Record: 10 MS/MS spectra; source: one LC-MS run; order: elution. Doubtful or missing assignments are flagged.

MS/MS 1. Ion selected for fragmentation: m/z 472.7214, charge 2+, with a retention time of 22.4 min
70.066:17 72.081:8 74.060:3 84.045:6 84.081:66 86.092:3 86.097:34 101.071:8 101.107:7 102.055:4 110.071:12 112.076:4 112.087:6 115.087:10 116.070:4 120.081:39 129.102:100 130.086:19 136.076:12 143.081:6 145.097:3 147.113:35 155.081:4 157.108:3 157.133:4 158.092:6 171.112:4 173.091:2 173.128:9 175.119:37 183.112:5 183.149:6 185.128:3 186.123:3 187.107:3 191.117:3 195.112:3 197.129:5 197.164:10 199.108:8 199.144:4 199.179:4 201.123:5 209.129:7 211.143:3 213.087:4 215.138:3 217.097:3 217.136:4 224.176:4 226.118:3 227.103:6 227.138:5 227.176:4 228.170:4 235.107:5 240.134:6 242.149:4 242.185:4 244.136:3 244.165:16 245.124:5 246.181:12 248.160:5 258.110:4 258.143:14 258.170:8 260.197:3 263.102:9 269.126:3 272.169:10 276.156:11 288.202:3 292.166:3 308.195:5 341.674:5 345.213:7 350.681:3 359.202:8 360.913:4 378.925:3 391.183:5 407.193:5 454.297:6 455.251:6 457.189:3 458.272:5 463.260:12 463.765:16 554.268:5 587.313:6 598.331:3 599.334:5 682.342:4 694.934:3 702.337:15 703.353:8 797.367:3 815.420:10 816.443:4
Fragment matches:
147.11 y1
276.16 y2
391.18 y3
682.34 y5
341.67 y5^2
797.37 y6
263.10 b2
129.10 y1-H2O
130.09 y1-NH3
258.14 y2-H2O
235.11 a2
84.05 imm. E-H2O
84.08 imm. K-NH3
101.11 imm. K
102.06 imm. E
120.08 imm. F
136.08 imm. Y
Plausible peptides:
1) FDYKDEK (prob. 95%)

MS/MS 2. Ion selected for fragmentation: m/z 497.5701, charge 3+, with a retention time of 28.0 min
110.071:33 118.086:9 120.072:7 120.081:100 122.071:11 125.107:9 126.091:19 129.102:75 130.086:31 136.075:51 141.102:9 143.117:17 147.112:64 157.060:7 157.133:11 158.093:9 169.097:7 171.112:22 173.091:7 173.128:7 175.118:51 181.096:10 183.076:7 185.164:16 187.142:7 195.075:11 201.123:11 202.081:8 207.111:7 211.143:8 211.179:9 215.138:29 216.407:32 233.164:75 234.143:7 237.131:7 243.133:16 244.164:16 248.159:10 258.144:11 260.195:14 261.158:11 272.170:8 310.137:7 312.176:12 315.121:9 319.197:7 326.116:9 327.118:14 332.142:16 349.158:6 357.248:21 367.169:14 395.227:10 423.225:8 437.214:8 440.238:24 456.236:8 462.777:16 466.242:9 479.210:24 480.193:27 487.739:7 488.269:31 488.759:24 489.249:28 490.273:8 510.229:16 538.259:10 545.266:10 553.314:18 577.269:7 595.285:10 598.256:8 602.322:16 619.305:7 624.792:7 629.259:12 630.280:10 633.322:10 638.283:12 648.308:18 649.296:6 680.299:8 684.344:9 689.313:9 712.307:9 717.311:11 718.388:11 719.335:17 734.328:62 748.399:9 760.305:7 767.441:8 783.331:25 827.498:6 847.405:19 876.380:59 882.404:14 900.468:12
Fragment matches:
147.11 y1
234.14 y2
510.23 y4
712.31 y6
783.33 y7
882.40 y8
624.79 y11^2
689.31 y12^2
243.13 b2
129.10 y1-H2O
130.09 y1-NH3
719.34 y7-CH4SO
680.30 y12-H2O^2
215.14 a2
110.07 imm. H
Plausible peptides:
1) IETQHVAAMEM[+15.9949]SK (prob. 50%)
2) IETQHVAAM[+15.9949]EMSK (prob. 50%)
Same sequence; the site is what is uncertain.

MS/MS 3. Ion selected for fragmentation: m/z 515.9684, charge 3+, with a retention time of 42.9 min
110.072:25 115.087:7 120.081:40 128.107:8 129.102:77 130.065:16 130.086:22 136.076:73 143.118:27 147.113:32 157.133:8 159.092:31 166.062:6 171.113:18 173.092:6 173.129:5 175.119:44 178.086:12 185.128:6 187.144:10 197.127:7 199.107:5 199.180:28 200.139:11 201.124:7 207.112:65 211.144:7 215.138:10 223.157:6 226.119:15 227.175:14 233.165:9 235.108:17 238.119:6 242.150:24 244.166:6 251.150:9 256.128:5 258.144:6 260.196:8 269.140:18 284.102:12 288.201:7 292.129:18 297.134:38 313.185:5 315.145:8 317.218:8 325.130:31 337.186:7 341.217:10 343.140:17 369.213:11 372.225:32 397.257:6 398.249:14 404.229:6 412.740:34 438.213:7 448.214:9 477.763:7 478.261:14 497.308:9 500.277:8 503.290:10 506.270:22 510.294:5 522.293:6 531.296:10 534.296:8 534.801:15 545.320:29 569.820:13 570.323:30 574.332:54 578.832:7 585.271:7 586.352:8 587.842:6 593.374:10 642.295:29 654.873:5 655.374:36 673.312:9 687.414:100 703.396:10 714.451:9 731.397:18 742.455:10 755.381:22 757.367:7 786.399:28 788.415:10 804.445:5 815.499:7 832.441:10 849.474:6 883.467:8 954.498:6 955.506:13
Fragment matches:
147.11 y1
372.23 y3
586.35 y5
714.45 y6
815.50 y7
398.25 b3
545.32 b4
731.40 b5
832.44 b6
531.30 b8^2
587.84 b9^2
129.10 y1-H2O
130.09 y1-NH3
258.14 y2-NH3
522.29 b8-H2O^2
578.83 b9-H2O^2
510.29 p-NH3^3
120.08 imm. F
159.09 imm. W
Plausible peptides:
1) RLQFWTKTLPQK (prob. 99%)

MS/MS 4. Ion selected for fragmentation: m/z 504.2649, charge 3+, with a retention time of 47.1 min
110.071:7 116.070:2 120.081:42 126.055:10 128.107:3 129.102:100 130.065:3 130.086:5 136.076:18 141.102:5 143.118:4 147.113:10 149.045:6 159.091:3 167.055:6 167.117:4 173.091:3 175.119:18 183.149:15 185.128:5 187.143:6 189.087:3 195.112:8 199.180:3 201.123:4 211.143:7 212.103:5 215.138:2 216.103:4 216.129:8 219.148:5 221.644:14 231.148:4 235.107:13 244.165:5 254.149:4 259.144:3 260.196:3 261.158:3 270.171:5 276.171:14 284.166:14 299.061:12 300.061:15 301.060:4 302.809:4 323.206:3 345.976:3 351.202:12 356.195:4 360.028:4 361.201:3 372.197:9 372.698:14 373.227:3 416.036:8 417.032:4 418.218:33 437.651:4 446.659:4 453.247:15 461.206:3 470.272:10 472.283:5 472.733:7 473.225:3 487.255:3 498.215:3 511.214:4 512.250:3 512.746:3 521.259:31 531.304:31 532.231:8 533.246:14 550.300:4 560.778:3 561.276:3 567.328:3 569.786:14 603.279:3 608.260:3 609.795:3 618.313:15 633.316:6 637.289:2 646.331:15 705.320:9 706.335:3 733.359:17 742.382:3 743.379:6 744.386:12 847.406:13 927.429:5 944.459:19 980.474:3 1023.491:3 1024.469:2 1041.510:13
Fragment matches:
175.12 y1
361.20 y2
418.22 y3
531.30 y4
646.33 y5
733.36 y6
847.41 y7
944.46 y8
472.73 y8^2
1041.51 y9
521.26 y9^2
569.79 y10^2
618.31 y11^2
276.17 b2
373.23 b3
470.27 b4
567.33 b5
284.17 b5^2
927.43 y8-NH3
1023.49 y9-H2O
512.25 y9-H2O^2
512.75 y9-NH3^2
560.78 y10-H2O^2
561.28 y10-NH3^2
609.80 y11-NH3^2
259.14 b2-NH3
356.20 b3-NH3
453.25 b4-NH3
550.30 b5-NH3
167.12 internal PP-CO
195.11 internal PP
212.10 internal PN
323.21 internal KPP
511.21 internal PPNSD
120.08 imm. F
159.09 imm. W
Plausible peptides:
1) FKPPPPNSDIGWR (prob. 98%)

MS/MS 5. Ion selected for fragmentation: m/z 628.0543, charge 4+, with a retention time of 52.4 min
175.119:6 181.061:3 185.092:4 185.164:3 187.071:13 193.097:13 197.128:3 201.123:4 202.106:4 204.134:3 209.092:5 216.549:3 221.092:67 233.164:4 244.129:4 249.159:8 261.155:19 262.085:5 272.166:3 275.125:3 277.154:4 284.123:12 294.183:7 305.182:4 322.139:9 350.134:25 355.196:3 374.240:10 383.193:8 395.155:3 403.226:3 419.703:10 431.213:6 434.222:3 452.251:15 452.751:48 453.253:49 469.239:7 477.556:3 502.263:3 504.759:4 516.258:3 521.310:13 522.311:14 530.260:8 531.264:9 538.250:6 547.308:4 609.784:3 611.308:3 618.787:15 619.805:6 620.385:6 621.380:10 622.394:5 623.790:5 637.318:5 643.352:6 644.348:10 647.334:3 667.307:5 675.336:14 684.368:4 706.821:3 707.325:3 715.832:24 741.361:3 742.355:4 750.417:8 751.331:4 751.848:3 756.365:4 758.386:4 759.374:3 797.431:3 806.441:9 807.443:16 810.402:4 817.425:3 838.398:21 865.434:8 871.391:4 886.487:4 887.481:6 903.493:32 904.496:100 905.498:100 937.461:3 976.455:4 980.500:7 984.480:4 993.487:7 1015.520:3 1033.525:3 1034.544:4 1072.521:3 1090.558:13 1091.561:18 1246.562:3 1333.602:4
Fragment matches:
204.13 y2
305.18 y3
434.22 y4
547.31 y5
684.37 y6
1246.56 y11
623.79 y11^2
1333.60 y12
667.31 y12^2
715.83 y13^2
477.56 y13^3
275.13 b2
431.21 b4
675.34 b6
838.40 b7
419.70 b7^2
937.46 b8
469.24 b8^2
504.76 b9^2
706.82 y13-H2O^2
707.33 y13-NH3^2
531.26 b10-H2O^2
810.40 a7
Plausible peptides:
1) HHGVPFYVAAPSSSC[+57.0215]DLHLETGK (prob. 99%)
Looks chimeric with: YGEPGEVFINK (2+, m/z 626.81): b2 221.09, y2 261.16, b3 350.13, y3 374.24, y4 521.31, y7 806.44, y8 903.49

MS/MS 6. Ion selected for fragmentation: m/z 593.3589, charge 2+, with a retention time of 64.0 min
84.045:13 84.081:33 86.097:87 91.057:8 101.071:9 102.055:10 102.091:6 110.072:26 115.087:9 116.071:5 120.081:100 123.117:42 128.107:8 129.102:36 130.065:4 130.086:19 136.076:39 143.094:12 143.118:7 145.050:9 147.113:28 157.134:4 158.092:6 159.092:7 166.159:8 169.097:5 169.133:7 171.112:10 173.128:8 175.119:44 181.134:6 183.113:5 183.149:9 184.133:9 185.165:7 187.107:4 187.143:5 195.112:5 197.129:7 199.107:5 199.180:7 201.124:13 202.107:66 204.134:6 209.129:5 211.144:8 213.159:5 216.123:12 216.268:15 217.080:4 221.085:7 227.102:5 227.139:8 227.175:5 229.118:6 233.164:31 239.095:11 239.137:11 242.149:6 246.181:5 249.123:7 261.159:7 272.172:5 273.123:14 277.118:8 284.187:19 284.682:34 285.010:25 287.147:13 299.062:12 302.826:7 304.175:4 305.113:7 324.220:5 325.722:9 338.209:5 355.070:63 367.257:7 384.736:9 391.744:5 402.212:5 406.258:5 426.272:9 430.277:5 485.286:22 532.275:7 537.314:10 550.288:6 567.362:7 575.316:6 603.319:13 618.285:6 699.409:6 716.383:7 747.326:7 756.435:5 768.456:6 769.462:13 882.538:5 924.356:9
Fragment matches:
175.12 y1
430.28 y4
769.46 y7
882.54 y8
304.18 b2
756.44 b6
158.09 y1-NH3
287.15 b2-NH3
84.05 imm. E-H2O
86.10 imm. L/I
102.06 imm. E
120.08 imm. F
Plausible peptides:
1) FRLPLEAALR (prob. 90%)

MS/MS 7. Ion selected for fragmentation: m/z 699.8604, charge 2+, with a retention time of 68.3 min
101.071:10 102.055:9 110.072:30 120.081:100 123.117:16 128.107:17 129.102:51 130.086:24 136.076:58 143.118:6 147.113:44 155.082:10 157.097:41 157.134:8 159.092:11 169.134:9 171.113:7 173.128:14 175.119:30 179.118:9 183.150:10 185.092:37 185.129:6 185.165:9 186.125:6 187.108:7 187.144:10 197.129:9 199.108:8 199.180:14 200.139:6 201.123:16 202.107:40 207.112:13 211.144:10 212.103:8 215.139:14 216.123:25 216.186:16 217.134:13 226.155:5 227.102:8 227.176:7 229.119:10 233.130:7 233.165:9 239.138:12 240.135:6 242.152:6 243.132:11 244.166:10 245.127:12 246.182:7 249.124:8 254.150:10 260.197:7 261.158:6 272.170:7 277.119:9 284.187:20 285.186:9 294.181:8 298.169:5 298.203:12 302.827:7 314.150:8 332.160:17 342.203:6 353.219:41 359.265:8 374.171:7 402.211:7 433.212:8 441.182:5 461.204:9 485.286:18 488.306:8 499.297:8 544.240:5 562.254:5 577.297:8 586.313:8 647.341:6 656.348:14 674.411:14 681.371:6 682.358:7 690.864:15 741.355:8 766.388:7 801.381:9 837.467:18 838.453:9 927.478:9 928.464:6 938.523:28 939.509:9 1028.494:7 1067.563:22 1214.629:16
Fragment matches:
147.11 y1
246.18 y2
359.27 y3
488.31 y4
674.41 y6
837.47 y7
938.52 y8
1067.56 y9
1214.63 y10
656.35 y11^2
185.09 b2
332.16 b3
461.20 b4
562.25 b5
129.10 y1-H2O
130.09 y1-NH3
647.34 y11-H2O^2
314.15 b3-H2O
544.24 b5-H2O
157.10 a2
433.21 a4
690.86 p-H2O^2
342.20 internal VEL
374.17 internal PFE
102.06 imm. E
120.08 imm. F
136.08 imm. Y
Plausible peptides:
1) SPFETYSVELVK (prob. 99%)

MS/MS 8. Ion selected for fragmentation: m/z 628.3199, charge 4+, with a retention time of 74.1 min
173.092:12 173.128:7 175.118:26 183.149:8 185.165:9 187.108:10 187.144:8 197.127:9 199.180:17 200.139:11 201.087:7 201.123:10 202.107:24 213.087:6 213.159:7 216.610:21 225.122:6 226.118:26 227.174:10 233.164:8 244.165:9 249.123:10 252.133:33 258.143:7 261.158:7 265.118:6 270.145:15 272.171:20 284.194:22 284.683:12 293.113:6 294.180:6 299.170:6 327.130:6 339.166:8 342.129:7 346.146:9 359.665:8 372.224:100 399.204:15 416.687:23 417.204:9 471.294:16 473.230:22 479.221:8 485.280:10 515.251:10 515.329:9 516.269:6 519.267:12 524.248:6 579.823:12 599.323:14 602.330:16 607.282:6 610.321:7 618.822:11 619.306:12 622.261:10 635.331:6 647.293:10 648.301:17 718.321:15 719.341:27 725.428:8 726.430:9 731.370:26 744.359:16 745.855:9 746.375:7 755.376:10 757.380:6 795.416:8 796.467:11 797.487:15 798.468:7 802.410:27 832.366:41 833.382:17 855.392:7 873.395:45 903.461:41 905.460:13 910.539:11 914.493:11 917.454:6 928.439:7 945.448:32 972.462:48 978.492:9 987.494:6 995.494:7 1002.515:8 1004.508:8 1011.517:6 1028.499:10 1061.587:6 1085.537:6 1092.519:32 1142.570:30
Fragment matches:
372.22 y3
471.29 y4
602.33 y5
731.37 y6
802.41 y7
903.46 y8
1002.52 y9
647.29 b6
718.32 b7
359.67 b7^2
832.37 b8
416.69 b8^2
945.45 b9
473.23 b9^2
1092.52 b10
258.14 y2-NH3
745.86 b14-H2O^2
917.45 a9
252.13 internal PAT-H2O
270.15 internal PAT
299.17 internal ANI
Plausible peptides:
1) GHHTDVANIFPATFVTAEMVPQK (prob. 99%)

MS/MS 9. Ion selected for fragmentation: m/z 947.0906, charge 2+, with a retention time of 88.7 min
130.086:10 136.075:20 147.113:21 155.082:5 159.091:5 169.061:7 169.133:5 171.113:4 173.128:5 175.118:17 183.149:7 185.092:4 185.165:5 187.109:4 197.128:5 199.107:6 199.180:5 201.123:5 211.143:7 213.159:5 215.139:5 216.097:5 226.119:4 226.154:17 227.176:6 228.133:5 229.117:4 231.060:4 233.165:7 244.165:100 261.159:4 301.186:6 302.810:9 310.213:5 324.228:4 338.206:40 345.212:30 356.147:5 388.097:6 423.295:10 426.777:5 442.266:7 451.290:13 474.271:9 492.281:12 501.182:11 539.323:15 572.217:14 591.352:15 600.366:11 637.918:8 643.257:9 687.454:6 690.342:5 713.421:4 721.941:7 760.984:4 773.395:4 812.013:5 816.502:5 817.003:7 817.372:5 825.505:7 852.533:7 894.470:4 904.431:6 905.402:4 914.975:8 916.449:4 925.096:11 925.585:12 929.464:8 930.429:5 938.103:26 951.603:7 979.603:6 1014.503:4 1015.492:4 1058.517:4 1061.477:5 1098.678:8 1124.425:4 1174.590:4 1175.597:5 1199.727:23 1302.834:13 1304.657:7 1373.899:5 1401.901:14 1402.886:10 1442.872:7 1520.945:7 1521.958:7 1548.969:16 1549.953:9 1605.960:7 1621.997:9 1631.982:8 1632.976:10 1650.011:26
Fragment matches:
147.11 y1
244.17 y2
345.21 y3
492.28 y4
591.35 y5
1442.87 y12
721.94 y12^2
338.21 b3
451.29 b4
979.60 b8
1302.83 b11
1401.90 b12
1548.97 b13
1650.01 b14
825.51 b14^2
130.09 y1-NH3
226.15 y2-H2O
474.27 y4-H2O
713.42 y12-NH3^2
1631.98 b14-H2O
1632.98 b14-NH3
816.50 b14-H2O^2
817.00 b14-NH3^2
197.13 a2
310.21 a3
423.30 a4
1373.90 a12
938.10 p-H2O^2
171.11 internal TP-CO
183.15 internal LP-CO
185.17 internal IV-CO
199.11 internal TP
199.18 internal IL-CO
211.14 internal LP
213.16 internal IV
227.18 internal IL
324.23 internal LLP
Plausible peptides:
1) [-17.0265]-QILLPFRKPLIVFTPK (prob. 99%)

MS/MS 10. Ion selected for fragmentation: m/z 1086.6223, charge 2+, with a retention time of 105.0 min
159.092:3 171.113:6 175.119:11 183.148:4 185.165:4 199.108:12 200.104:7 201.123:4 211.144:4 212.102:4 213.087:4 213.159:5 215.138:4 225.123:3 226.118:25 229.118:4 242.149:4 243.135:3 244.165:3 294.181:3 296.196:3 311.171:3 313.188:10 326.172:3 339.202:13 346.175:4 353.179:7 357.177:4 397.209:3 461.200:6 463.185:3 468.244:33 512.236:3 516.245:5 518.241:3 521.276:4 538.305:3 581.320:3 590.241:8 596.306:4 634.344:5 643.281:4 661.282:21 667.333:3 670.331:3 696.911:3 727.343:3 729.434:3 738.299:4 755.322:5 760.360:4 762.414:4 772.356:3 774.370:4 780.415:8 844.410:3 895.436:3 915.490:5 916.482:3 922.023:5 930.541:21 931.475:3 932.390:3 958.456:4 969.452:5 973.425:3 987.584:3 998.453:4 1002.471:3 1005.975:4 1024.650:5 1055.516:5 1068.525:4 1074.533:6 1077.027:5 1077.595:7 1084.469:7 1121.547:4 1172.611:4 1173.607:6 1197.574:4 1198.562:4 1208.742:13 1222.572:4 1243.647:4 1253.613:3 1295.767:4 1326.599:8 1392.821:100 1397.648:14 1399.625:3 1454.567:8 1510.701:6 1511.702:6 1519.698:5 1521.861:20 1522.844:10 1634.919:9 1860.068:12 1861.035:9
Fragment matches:
175.12 y1
1024.65 y10
1208.74 y12
1295.77 y13
1392.82 y14
696.91 y14^2
1521.86 y15
1634.92 y16
1860.07 y18
930.54 y18^2
200.10 b2
313.19 b3
538.31 b5
780.42 b7
922.02 y18-NH3^2
521.28 b5-NH3
634.34 b6-NH3
762.41 b7-H2O
339.20 internal LPQ
468.24 internal PQLE
Plausible peptides:
1) QALPQLEPSPSPSALLALLAR (prob. 90%)

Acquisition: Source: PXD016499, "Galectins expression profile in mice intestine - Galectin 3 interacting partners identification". The sample was prepared from Mus musculus. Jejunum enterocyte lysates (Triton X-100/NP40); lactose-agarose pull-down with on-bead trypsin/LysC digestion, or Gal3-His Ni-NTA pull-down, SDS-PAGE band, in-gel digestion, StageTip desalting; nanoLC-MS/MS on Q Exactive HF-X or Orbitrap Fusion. Experimental condition: strain: C57BL/6; material: jejunum enterocytes. The protease used was trypsin. Peptides were fragmented with HCD.